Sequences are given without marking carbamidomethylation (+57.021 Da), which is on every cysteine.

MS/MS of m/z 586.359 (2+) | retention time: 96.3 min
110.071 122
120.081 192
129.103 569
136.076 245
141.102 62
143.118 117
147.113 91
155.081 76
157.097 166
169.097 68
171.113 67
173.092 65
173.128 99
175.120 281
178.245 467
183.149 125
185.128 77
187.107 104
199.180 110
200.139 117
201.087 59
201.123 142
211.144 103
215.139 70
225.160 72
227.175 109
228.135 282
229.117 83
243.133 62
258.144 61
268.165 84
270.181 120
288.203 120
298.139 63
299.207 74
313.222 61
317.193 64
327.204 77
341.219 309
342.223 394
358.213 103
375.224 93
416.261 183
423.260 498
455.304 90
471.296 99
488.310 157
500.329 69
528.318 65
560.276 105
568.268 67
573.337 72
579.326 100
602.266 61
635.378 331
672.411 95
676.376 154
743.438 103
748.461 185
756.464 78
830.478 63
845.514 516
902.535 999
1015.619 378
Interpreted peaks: F immonium = 120.081; a2 = 129.103; internal LG-CO = 143.118; y1 = 147.113; internal GP = 155.081; b2 = 157.097; internal LG = 171.113; internal PL-CO = 183.149; internal VE-CO = 201.123; internal PL = 211.144; internal VE = 229.117; y2-H2O = 258.144; internal LGP = 268.165; b3 = 270.181; a4 = 299.207; b4 = 327.204; internal PLF = 358.213; y3 = 375.224; y7^2+ = 423.260; internal PLFL = 471.296; y4 = 488.310; y5 = 635.378; y6 = 748.461; y7 = 845.514; y8 = 902.535; y9 = 1015.619
Best hit: GVLGPLFLVEK
Conf.: 99%
Modifications: none; Molecular formula: C57H94N12O14; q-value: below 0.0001; Order taken from the database: G1-V2, V9-E10

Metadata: Sampled organism(s): Moorella thermoacetica ATCC 39073. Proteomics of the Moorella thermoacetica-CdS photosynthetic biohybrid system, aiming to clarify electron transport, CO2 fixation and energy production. Proteolysis: trypsin. The fragmentation method was HCD, and the measurements were made on Orbitrap Fusion Lumos.